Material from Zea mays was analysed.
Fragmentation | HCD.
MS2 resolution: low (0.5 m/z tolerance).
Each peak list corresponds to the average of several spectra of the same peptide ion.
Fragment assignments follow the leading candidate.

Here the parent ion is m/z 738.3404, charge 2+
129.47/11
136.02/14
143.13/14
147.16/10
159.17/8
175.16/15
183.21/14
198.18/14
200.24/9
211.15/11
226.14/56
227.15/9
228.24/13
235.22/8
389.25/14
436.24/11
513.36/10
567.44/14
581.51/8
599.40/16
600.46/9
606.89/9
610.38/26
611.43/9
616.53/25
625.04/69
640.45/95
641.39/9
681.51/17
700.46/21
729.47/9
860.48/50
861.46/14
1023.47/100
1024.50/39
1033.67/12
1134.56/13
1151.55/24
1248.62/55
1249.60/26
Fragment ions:
175.16: y1
599.40: y4
700.46: y5
860.48: y6
1023.47: y7
1151.55: y8
1248.62: y9
625.04: y9 2+
228.24: b2
1134.56: y8-NH3
567.44: y8-H2O 2+
211.15: b2-NH3
200.24: a2
436.24: y3 or b4-NH3
729.47: parent-H2O 2+
136.02: immonium Y
861.46: y6 iso1
1024.50: y7 iso1
1249.60: y9 iso1
Top hit: INPQYC[+57.0215]TYFNR
P(correct): 0.99
Elemental formula: C66H94N18O19S
Monoisotopic mass: 1474.6663 Da
Matched intensity: 58%
Order not fixed by the main ion series: I1-N2, Y8-N10